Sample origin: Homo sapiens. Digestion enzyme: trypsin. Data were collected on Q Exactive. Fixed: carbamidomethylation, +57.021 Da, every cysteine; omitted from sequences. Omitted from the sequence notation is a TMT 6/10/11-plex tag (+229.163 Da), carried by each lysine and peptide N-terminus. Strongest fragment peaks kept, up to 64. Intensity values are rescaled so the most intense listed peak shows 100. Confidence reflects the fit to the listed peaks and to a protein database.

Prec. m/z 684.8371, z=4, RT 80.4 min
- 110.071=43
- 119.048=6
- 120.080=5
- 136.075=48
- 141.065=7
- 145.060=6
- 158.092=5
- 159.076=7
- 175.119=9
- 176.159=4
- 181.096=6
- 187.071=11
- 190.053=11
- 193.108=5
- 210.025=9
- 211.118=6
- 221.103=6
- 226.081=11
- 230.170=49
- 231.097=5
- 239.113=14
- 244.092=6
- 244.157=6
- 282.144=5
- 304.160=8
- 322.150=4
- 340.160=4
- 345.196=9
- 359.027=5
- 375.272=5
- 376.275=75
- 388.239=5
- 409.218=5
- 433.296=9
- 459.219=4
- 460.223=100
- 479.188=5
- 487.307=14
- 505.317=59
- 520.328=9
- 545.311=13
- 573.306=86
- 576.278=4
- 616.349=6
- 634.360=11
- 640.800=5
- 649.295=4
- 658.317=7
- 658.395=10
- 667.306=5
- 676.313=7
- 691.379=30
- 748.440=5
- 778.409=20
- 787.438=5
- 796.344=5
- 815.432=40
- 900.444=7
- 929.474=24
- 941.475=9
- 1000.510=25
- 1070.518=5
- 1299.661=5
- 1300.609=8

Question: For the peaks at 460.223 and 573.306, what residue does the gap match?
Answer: The residue matching the gap of 113.083 is leucine or isoleucine (L/I), residue mass 113.084.

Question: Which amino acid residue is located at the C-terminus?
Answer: K, that is, lysine.

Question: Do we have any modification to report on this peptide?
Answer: No.

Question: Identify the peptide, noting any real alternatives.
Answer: DDIIENAPTTHTEEYSGEEK
Certainty: secure, 99%
Could also be: none

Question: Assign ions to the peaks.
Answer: 376.28 -> y1; 505.32 -> y2; 634.36 -> y3; 691.38 -> y4; 778.41 -> y5; 941.48 -> y6; 1070.52 -> y7; 1300.61 -> y9; 345.20 -> b1; 460.22 -> b2; 573.31 -> b3; 815.43 -> b5; 929.47 -> b6; 1000.51 -> b7; 1299.66 -> b10; 487.31 -> y2-H2O; 244.16 -> y2-H2O++; 616.35 -> y3-H2O; 545.31 -> a3; 787.44 -> a5; 145.06 -> int SG; 159.08 -> int GE-CO; 187.07 -> int GE; 211.12 -> int TH-CO; 221.10 -> int TH-H2O; 226.08 -> int EN-H2O; 231.10 -> int TE; 239.11 -> int TH; 244.09 -> int EN; 322.15 -> int TTH-H2O; 340.16 -> int TTH; 667.31 -> int PTTHTE; 110.07 -> imm(H); 136.08 -> imm(Y); 230.17 -> cleaved tag

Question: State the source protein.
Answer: Protein arginine N-methyltransferase 5 (PRMT5, O14744), residues 165 to 184.